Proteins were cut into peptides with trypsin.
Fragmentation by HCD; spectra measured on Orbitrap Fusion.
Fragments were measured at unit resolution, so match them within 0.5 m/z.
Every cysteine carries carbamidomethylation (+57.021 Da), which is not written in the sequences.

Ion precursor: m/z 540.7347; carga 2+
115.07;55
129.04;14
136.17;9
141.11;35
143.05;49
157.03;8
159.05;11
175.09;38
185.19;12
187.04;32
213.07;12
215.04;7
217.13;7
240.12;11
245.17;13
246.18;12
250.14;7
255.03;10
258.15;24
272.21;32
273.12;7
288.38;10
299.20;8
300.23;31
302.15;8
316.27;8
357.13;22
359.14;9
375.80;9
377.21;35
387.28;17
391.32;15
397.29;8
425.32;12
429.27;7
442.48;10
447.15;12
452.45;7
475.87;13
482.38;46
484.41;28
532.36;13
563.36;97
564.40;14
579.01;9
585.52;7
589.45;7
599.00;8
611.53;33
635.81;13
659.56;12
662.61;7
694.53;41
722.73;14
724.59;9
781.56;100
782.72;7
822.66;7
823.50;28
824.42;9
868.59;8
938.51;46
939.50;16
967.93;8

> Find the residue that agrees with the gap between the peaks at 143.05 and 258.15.
The distance between the peaks is 115.10, which fits the residue mass of aspartate (D), 115.03.

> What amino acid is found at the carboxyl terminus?
Residue: arginine (R).

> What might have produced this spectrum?
AADEMWMAR (99%)

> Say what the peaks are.
y4	563.36
a2	115.07
b2	143.05
y7	938.51
y5	694.53
y1	175.09
y3	377.21
y6	823.50
b3	258.15
b4	387.28
y7 13C	939.50
y4 13C	564.40
immonium W	159.05
b3-H2O	240.12
y6 13C	824.42
y3-H2O or a4	359.14

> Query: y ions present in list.
y1, y3, y4, y5, y6 and y7.